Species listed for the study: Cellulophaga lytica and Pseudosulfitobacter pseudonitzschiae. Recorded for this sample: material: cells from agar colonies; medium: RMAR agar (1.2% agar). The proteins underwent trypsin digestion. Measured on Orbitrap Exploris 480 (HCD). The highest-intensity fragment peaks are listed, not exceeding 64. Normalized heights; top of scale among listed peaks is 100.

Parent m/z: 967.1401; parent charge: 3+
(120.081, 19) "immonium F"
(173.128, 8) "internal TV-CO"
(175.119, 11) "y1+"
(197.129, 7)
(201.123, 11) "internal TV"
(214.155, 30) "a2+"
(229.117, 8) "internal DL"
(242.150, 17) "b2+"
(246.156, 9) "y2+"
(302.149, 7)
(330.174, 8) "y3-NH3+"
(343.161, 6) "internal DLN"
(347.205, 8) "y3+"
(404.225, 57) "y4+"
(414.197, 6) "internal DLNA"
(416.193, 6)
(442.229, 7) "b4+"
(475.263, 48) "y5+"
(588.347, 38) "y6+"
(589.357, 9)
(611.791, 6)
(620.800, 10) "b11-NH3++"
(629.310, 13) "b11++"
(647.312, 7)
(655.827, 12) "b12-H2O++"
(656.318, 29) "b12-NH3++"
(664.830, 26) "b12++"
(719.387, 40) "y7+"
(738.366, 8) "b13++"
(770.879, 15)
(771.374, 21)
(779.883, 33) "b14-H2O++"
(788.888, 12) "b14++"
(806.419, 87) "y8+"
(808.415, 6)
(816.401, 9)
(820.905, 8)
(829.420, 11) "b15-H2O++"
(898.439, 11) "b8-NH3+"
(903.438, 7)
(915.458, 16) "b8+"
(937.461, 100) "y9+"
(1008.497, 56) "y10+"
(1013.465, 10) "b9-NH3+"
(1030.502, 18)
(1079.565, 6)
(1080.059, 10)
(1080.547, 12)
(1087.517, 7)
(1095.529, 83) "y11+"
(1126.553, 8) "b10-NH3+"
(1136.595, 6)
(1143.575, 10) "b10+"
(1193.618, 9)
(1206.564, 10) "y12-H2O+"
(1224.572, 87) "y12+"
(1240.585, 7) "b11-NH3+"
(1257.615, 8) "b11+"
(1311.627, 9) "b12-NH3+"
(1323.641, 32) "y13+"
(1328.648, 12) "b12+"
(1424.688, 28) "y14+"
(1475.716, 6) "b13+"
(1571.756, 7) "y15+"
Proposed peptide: QIAEDKMVDLNAFTVESAMSMIAGTAR (confidence 99%)
Mods: none; Theoretical neutral mass: 2898.3926 Da; Share of listed intensity explained: 86%; Cleavages seen: 20 of 26; Source protein: Large ribosomal subunit protein uL11 (rplK, F0RA34); Taxon: Cellulophaga lytica; Neutral mass: 2898.398 Da